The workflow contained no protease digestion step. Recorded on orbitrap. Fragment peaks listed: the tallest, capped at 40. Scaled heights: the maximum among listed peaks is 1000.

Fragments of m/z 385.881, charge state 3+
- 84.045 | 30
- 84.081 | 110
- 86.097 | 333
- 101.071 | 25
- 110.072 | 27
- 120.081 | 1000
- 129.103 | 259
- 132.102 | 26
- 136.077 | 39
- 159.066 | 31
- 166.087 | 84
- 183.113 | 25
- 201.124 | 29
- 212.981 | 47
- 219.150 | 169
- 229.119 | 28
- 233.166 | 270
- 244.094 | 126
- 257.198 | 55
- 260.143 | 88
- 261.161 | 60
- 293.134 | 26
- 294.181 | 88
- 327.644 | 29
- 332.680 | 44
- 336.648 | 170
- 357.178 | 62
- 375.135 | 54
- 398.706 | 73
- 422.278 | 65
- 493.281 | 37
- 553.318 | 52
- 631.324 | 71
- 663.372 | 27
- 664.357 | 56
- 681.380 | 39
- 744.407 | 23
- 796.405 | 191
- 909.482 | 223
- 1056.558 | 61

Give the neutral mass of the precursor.
M = (m/z − 1.00728) × 3 = 1154.621 Da.

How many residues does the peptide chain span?
9 residues.

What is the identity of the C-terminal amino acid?
F (phenylalanine).

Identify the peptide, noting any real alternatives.
1. VFLDQMKKF | 99%

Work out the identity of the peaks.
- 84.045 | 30 immonium Q-NH3
- 84.081 | 110 immonium K-NH3
- 86.097 | 333 immonium L/I
- 101.071 | 25 immonium Q
- 110.072 | 27 ?
- 120.081 | 1000 immonium F
- 129.103 | 259 ?
- 132.102 | 26 ?
- 136.077 | 39 ?
- 159.066 | 31 ?
- 166.087 | 84 y1
- 183.113 | 25 ?
- 201.124 | 29 int. LD-CO
- 212.981 | 47 ?
- 219.150 | 169 a2
- 229.119 | 28 int. LD
- 233.166 | 270 int. FL-CO
- 244.094 | 126 int. DQ
- 257.198 | 55 int. KK
- 260.143 | 88 int. MK
- 261.161 | 60 int. FL
- 293.134 | 26 ?
- 294.181 | 88 y2
- 327.644 | 29 ?
- 332.680 | 44 y5-NH3++
- 336.648 | 170 ?
- 357.178 | 62 int. LDQ
- 375.135 | 54 int. DQM
- 398.706 | 73 y6++
- 422.278 | 65 y3
- 493.281 | 37 ?
- 553.318 | 52 y4
- 631.324 | 71 ?
- 663.372 | 27 ?
- 664.357 | 56 y5-NH3
- 681.380 | 39 y5
- 744.407 | 23 ?
- 796.405 | 191 y6
- 909.482 | 223 y7
- 1056.558 | 61 y8